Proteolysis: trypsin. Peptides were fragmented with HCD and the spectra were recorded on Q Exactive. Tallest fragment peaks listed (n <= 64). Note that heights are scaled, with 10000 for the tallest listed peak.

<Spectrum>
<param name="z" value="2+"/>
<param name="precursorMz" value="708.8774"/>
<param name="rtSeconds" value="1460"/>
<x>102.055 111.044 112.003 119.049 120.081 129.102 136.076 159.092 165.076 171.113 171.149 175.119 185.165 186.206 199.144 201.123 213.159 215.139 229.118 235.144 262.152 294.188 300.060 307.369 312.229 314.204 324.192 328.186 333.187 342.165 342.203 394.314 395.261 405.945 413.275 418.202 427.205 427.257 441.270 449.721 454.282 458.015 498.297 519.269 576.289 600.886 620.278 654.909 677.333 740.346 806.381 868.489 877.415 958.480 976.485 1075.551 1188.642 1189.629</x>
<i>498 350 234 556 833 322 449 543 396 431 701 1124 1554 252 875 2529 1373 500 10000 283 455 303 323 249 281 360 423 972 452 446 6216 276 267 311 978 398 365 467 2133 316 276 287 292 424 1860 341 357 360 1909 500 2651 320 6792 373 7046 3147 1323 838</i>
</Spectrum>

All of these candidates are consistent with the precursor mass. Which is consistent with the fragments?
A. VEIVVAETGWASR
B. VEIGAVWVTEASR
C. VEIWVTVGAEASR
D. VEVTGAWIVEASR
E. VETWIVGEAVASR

A

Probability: 99%
Ions assigned:
ion	m/z
imm. E	102.055
imm. W	159.092
int VA	171.113
int VV-CO	171.149
y1	175.119
int IV-CO	185.165
int VV	199.144
a2	201.123
int IV	213.159
b2	229.118
y2	262.152
int IVV	312.229
a3	314.204
b3-H2O	324.192
y3	333.187
b3	342.203
a4	413.275
b4	441.270
y4	519.269
y5	576.289
y6	677.333
y7	806.381
y8	877.415
y9-H2O	958.480
y9	976.485
y10	1075.551
y11	1188.642